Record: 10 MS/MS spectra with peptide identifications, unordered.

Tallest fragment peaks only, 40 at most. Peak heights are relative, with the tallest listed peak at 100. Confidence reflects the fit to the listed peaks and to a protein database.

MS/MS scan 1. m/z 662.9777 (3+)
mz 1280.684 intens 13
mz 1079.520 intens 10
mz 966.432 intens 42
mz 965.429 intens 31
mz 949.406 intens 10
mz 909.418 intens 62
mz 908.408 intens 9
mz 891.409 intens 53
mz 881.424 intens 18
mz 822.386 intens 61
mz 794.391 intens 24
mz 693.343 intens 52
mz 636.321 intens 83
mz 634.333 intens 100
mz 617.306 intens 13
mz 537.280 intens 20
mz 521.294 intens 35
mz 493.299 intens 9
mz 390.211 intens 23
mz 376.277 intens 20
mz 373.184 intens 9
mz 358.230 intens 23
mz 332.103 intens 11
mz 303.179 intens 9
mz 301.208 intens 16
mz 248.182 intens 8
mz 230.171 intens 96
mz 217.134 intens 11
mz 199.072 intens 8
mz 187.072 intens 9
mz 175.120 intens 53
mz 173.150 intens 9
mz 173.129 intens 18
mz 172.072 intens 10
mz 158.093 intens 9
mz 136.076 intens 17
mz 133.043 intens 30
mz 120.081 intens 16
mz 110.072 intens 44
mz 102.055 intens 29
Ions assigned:
102.055,immonium E
120.081,immonium F
133.043,immonium C(cam)
136.076,immonium Y
158.093,y1-NH3
172.072,internal GN
175.120,y1
187.072,internal GE
230.171,tag ion
301.208,b1
303.179,y2
332.103,internal GNC[+57.0215]
358.230,b2
373.184,y3-NH3
390.211,y3
493.299,a3
521.294,b3
537.280,y4
617.306,y5-NH3
634.333,y5
636.321,b4
693.343,b5
794.391,a6
822.386,b6
881.424,a7
891.409,b7-H2O
908.408,y7
909.418,b7
965.429,y8
1079.520,b9
Peptide call: [+229.1629]-AGYDGESIGNC[+57.0215]PFSQR
Chance of being right: 0.99
Also possible: n/a
Error: +0.4 ppm
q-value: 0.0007
Taxon: Homo sapiens

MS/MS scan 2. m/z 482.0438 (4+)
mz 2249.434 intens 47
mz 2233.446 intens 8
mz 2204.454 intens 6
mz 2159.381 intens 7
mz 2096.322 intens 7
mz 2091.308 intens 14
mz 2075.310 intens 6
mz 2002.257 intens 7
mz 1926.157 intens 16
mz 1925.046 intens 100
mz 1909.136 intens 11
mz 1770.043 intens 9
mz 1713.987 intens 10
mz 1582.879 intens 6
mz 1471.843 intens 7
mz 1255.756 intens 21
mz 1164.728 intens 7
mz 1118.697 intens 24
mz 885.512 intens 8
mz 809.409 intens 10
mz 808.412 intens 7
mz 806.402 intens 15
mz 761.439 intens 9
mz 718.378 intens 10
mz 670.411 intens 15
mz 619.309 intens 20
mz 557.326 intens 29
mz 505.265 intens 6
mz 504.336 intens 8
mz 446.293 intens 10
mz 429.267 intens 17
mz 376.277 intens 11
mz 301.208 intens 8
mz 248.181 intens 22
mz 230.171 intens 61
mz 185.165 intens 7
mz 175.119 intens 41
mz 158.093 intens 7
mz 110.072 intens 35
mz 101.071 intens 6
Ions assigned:
101.071,immonium Q
110.072,immonium H
230.171,tag ion
301.208,b1
376.277,y1
429.267,b2
504.336,y2
557.326,b3
670.411,b4
761.439,y4
1118.697,y5
1164.728,b6
1255.756,y6
Peptide call: [+229.1629]-AQQLHK[+229.1629]EQQK[+229.1629]
Chance of being right: 0.99
Also possible: n/a
Error: -0.1 ppm
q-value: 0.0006
Taxon: Homo sapiens

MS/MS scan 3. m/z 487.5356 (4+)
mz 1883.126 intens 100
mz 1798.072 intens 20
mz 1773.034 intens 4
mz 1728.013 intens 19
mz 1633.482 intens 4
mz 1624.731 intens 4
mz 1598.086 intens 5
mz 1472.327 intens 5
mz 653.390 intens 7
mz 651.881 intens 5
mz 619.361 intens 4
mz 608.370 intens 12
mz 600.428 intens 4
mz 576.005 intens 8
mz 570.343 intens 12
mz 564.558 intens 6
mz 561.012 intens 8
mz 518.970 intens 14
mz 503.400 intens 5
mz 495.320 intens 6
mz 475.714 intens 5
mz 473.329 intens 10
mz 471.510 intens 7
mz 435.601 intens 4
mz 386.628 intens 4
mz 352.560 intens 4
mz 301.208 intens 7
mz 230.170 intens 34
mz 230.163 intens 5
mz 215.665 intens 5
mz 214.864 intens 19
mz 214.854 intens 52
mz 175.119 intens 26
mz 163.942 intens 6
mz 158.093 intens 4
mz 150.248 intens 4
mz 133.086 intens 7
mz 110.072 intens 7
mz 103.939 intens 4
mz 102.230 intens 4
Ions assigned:
158.093,y1-NH3
175.119,y1
230.170,tag ion
301.208,b1
495.320,y7++
608.370,y9++
Peptide call: [+229.1629]-AM[+15.9949]QRPETAATLK[+229.1629]R
Chance of being right: 0.90
Also possible: n/a
Error: -0.2 ppm
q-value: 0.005
Taxon: Homo sapiens

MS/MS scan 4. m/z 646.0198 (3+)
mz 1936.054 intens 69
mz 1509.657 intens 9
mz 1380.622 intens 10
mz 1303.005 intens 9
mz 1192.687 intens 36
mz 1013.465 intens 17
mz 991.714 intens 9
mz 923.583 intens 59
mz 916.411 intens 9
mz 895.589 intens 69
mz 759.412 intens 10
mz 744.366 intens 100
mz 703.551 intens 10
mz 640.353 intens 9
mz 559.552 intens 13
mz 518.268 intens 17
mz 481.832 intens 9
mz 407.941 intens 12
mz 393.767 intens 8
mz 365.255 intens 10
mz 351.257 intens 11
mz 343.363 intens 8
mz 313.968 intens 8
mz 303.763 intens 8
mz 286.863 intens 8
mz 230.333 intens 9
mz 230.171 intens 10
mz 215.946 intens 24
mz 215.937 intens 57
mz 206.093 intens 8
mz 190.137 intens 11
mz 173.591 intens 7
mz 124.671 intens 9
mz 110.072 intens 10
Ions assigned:
110.072,immonium H
230.171,tag ion
365.255,b3++
393.767,b4++
518.268,y4
744.366,y6
895.589,a5
916.411,y8
923.583,b5
1013.465,y9
1192.687,b8
1936.054,precursor
Peptide call: [+229.1629]-K[+229.1629]AAGHPGDPESQQR
Chance of being right: 0.90
Also possible: n/a
Error: +2.5 ppm
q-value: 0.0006
Taxon: Homo sapiens

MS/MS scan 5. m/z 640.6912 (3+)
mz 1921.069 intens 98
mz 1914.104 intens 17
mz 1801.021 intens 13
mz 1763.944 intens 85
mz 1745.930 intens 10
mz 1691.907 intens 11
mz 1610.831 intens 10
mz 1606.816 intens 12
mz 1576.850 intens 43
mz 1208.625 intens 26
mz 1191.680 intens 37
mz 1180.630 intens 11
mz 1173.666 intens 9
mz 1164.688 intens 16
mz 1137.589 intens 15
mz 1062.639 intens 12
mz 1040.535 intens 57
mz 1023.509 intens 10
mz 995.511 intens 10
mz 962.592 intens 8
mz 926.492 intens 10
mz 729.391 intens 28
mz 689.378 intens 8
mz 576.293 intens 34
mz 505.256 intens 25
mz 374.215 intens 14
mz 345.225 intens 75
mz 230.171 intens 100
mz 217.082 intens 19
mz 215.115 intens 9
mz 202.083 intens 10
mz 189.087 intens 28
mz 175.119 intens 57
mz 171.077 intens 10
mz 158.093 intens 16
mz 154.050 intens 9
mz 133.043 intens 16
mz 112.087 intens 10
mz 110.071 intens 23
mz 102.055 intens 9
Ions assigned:
102.055,immonium E
112.087,immonium R-NH3
158.093,y1-NH3
175.119,y1
215.115,y2-NH3
230.171,tag ion
345.225,y3
729.391,y7
1062.639,b6
1173.666,b7-H2O
1191.680,b7
1576.850,y12
Peptide call: [+229.1629]-GGPYK[+229.1629]TEPATDLGR
Chance of being right: 0.90
Also possible: n/a
Error: -0.0 ppm
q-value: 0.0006
Taxon: Homo sapiens

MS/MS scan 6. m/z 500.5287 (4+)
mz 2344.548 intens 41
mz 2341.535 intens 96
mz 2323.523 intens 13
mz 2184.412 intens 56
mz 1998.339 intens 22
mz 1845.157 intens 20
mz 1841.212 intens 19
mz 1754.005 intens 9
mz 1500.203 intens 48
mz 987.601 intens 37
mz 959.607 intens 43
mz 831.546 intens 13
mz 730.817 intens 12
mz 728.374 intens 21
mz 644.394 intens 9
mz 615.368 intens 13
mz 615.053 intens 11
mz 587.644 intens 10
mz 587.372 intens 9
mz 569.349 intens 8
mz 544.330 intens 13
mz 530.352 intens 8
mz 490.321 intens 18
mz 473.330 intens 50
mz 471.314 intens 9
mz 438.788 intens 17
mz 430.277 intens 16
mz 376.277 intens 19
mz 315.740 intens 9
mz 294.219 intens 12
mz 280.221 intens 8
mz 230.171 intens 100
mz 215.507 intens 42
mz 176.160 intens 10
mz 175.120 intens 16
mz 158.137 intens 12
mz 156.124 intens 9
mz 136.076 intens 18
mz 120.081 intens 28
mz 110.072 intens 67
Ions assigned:
110.072,immonium H
120.081,immonium F
136.076,immonium Y
175.120,y1
230.171,tag ion
294.219,b1++
430.277,b4++
728.374,y6
959.607,a5
987.601,b5
Peptide call: [+229.1629]-K[+229.1629]TGNQHFGYLYGR
Chance of being right: 0.90
Also possible: n/a
Error: +0.8 ppm
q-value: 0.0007
Taxon: Homo sapiens

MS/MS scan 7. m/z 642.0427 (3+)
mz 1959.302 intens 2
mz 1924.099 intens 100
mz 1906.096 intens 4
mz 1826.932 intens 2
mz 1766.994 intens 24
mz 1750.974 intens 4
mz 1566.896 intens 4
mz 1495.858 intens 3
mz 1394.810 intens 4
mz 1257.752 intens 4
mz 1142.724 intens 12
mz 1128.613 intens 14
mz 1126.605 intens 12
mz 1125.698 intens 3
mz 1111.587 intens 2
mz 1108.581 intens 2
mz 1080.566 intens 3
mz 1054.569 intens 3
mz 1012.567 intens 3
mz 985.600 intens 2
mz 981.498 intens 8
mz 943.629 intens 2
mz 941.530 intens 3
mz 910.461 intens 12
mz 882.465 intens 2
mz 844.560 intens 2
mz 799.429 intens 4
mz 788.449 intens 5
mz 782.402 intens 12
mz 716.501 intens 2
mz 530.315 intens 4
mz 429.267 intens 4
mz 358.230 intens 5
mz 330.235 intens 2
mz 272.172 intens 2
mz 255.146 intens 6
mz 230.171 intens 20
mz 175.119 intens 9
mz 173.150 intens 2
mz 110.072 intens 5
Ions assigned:
110.072,immonium H
175.119,y1
230.171,tag ion
330.235,a1
358.230,b1
429.267,b2
530.315,b3
716.501,y4
782.402,b5
844.560,y5
882.465,a6
910.461,b6
943.629,y6
981.498,b7
1080.566,b8
1125.698,y8-NH3
1142.724,y8
1257.752,y9
1394.810,y10
1495.858,y11
1566.896,y12
Peptide call: [+229.1629]-QATHDQAVQALK[+229.1629]R
Chance of being right: 0.99
Also possible: n/a
Error: +0.4 ppm
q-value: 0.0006
Taxon: Homo sapiens

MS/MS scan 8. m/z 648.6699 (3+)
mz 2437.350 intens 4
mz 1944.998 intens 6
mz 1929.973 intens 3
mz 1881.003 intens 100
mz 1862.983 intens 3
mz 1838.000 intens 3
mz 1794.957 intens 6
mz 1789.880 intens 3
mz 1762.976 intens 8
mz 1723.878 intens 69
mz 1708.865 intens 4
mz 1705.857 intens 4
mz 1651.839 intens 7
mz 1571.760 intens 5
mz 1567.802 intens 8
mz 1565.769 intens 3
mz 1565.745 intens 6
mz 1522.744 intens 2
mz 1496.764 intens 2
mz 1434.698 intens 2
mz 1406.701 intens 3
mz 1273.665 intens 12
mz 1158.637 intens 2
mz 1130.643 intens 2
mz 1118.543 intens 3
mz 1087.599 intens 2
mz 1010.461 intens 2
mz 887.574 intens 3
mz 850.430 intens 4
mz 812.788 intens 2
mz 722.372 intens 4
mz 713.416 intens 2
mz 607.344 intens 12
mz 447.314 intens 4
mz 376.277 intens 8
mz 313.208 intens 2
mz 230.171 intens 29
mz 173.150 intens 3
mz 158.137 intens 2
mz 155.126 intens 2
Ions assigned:
230.171,tag ion
376.277,y1
447.314,y2
607.344,y3
722.372,y4
850.430,y6
1010.461,y7
1087.599,b6-CH4SO
1158.637,b7-CH4SO
1273.665,b8-CH4SO
1496.764,y9
1567.802,y10
Peptide call: [+229.1629]-M[+15.9949]AK[+229.1629]EC[+57.0215]GADC[+57.0215]AK[+229.1629]
Chance of being right: 0.90
Also possible: n/a
Error: -0.2 ppm
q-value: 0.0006
Taxon: Homo sapiens

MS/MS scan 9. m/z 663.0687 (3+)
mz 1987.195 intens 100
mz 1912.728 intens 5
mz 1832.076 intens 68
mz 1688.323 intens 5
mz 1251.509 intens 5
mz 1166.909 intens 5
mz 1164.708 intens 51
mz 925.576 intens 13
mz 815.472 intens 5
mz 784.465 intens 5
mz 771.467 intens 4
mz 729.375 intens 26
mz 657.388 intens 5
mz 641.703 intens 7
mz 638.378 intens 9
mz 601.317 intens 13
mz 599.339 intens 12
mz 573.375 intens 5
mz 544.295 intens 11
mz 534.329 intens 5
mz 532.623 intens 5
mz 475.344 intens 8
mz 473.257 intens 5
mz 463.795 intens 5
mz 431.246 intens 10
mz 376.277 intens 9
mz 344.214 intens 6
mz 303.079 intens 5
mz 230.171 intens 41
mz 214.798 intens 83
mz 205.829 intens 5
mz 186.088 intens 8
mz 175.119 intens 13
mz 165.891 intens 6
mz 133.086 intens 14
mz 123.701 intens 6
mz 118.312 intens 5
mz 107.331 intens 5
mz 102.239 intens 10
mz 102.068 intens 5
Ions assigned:
230.171,tag ion
344.214,b1
376.277,y1
431.246,b2
475.344,y2
573.375,y6++
657.388,b8++
1987.195,precursor
Peptide call: [+229.1629]-NSPVNTK[+229.1629]NQAVK[+229.1629]
Chance of being right: 0.90
Also possible: n/a
Error: +0.6 ppm
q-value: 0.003
Taxon: Homo sapiens

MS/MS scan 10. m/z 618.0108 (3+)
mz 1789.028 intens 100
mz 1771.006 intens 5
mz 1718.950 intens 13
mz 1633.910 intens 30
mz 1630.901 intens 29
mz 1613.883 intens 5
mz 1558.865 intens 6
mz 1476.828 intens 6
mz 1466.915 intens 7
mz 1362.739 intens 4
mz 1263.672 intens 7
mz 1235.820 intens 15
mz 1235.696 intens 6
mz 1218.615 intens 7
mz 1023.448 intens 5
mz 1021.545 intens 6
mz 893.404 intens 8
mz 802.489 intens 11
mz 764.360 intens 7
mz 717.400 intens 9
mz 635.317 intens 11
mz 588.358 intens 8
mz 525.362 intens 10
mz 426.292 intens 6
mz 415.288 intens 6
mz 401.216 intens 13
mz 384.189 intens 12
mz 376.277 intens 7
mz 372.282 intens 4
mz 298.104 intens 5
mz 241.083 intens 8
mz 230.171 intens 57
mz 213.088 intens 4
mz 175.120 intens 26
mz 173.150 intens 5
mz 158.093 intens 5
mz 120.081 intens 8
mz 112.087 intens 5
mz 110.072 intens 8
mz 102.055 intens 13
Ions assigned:
102.055,immonium E
112.087,immonium R-NH3
158.093,y1-NH3
175.120,y1
230.171,tag ion
426.292,b2-CH4SO
525.362,b3-CH4SO
1021.545,y6
1263.672,y8
1362.739,y9
1476.828,b8
Peptide call: [+229.1629]-M[+15.9949]LVIEQC[+57.0215]K[+229.1629]NSR
Chance of being right: 0.90
Also possible: n/a
Error: -0.4 ppm
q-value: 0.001
Taxon: Homo sapiens

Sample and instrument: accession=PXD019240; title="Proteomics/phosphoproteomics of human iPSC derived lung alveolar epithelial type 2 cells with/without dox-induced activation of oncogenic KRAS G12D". This one is from Homo sapiens. Cleavage enzyme: trypsin. Source instrument: Q Exactive HF-X. Note that fragments of known charge are reported as if singly charged.